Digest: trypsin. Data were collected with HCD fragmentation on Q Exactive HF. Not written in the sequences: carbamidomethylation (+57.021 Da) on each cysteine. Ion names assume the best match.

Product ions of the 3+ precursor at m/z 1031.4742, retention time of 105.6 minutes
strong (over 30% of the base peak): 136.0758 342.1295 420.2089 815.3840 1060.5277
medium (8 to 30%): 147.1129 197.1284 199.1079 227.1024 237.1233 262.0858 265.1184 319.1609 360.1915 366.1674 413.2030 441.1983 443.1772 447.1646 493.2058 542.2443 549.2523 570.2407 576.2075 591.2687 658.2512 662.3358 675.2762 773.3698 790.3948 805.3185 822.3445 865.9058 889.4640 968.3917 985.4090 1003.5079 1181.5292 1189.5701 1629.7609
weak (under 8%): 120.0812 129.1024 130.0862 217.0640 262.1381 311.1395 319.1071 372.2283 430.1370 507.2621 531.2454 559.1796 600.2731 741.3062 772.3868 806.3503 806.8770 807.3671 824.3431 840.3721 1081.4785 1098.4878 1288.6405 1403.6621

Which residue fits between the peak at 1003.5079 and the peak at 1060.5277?
The distance between the peaks is 57.0198, which fits the residue mass of glycine (G), 57.0215.

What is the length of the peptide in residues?
27 residues in total.

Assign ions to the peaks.
147.1129	y_1+
262.1381	y_2+
319.1609	y_3+
420.2089	y_4+
549.2523	y_5+
662.3358	y_6+
790.3948	y_7+
889.4640	y_8+
1003.5079	y_9+
1060.5277	y_10+
1189.5701	y_11+
1288.6405	y_12+
1403.6621	y_13+
1629.7609	y_15+
815.3840	y_15++
865.9058	y_16++
262.0858	b_2+
319.1071	b_3+
447.1646	b_4+
576.2075	b_5+
675.2762	b_6+
822.3445	b_7+
985.4090	b_8+
1098.4878	b_9+
129.1024	y_1-H2O+
130.0862	y_1-NH3+
531.2454	y_5-H2O+
772.3868	y_7-H2O+
773.3698	y_7-NH3+
806.8770	y_15-NH3++
430.1370	b_4-NH3+
559.1796	b_5-NH3+
658.2512	b_6-NH3+
805.3185	b_7-NH3+
1181.5292	b_10-H2O+
199.1079	internal TP
227.1024	internal PE
237.1233	internal TY-CO
265.1184	internal TY
311.1395	internal FY
342.1295	internal PED
366.1674	internal TYT
441.1983	internal PEDV
443.1772	internal TPED
570.2407	internal PEDVE
120.0812	imm(F)
136.0758	imm(Y)

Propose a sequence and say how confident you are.
M[Oxidation]NGQEVFYLTYTPEDVEGNVQLETGDK, confident

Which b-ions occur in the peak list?
b2, b3, b4, b5, b6, b7, b8 and b9.